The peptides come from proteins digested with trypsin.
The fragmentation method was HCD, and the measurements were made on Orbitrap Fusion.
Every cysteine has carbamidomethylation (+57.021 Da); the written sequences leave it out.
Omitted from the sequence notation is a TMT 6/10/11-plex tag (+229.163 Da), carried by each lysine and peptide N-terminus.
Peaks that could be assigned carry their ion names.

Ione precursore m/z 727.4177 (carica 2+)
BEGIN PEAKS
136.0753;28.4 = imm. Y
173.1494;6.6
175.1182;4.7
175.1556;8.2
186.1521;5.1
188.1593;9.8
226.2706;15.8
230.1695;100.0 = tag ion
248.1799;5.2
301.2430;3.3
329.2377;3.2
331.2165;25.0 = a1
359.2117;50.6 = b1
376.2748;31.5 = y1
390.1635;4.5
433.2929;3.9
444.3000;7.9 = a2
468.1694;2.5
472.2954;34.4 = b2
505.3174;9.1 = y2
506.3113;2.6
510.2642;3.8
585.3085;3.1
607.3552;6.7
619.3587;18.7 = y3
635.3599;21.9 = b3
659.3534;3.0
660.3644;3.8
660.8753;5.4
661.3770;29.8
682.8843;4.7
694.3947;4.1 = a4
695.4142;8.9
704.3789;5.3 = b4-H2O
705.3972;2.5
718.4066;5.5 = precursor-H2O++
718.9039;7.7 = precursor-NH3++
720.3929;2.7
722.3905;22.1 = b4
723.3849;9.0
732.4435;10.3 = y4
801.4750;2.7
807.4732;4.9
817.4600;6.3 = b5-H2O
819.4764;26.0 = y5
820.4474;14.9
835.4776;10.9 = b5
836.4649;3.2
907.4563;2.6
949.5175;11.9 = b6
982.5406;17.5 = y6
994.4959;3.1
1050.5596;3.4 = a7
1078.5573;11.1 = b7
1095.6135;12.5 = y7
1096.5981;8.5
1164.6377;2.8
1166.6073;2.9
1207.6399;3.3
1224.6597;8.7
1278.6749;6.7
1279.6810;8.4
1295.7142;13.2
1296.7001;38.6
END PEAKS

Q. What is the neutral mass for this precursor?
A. Take the m/z, subtract 1.00728, multiply what remains by 2, and you get 1452.821 Da.

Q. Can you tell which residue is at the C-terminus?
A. Lysine, symbol K.

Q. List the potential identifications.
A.
* ELYSLNEK (prob. 99%)

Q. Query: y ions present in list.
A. y1, y2, y3, y4, y5, y6 and y7.